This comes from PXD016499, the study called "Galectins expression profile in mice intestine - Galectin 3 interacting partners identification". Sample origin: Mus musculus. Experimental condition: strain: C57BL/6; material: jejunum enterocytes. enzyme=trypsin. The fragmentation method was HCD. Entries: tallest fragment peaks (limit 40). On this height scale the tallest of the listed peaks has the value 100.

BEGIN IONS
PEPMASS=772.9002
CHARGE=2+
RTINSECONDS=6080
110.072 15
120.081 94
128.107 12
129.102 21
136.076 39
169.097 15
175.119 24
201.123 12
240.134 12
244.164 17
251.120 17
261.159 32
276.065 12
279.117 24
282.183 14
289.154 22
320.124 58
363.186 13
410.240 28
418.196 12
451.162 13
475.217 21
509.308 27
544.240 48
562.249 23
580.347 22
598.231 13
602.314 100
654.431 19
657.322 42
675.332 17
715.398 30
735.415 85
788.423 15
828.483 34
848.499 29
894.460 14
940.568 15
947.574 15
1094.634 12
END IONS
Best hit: GDFMFVIPALQVAH
Match probability: 0.85
Modifications: none | Elemental formula: C73H109N17O18S | Explained intensity: 39% | Neutral mass: 1543.786 Da | Cleavage: one end was not made by the enzyme
Peaks accounted for:
735.415,y7
848.499,y8
947.574,y9
1094.634,y10
320.124,b3
451.162,b4
598.231,b5
282.183,int(IPA)
410.240,int(PALQ)
509.308,int(PALQV)
580.347,int(PALQVA)
110.072,imm. H
120.081,imm. F